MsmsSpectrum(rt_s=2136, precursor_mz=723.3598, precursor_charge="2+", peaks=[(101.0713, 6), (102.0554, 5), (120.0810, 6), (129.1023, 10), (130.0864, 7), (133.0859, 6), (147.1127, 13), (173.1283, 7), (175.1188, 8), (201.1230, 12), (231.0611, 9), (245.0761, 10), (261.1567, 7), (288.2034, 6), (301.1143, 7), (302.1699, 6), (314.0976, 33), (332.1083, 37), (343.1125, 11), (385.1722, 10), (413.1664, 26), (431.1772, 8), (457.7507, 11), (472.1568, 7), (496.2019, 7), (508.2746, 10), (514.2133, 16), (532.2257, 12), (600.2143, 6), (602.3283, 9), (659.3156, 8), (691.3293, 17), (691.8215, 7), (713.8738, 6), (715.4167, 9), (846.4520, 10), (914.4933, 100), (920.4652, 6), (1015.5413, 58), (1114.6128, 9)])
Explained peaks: [(175.12, "y1"), (288.20, "y2"), (914.49, "y8"), (457.75, "y8++"), (1015.54, "y9"), (508.27, "y9++"), (1114.61, "y10"), (231.06, "b2"), (332.11, "b3"), (431.18, "b4"), (532.23, "b5"), (314.10, "b3-H2O"), (413.17, "b4-H2O"), (514.21, "b5-H2O"), (173.13, "int(TV-CO)"), (201.12, "int(TV)"), (302.17, "int(TVT)"), (102.06, "immonium E")]
Top candidate: N[+0.9840]DTVTPAELSELR [high]
Modifications: deamidation on N1; Calculated mass: 1444.7046 Da; Precursor error: +0.3 ppm; Matched intensity: 67%; Stretches of unproven order: N1-D2, P6-E11

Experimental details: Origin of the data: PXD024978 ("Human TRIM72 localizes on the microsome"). In terms of species, the sample is from Homo sapiens. Experimental condition: strain: HEK293T; material: TRIM72-bound microvesicle fraction (size exclusion chromatography); genotype: overexpression of 2xStrep-tagged human TRIM72; time: 48 h after transfection; extract: streptactin affinity purification and size exclusion fraction, FASP digest. The digestion used trypsin. Which instrument and fragmentation? Q Exactive and HCD.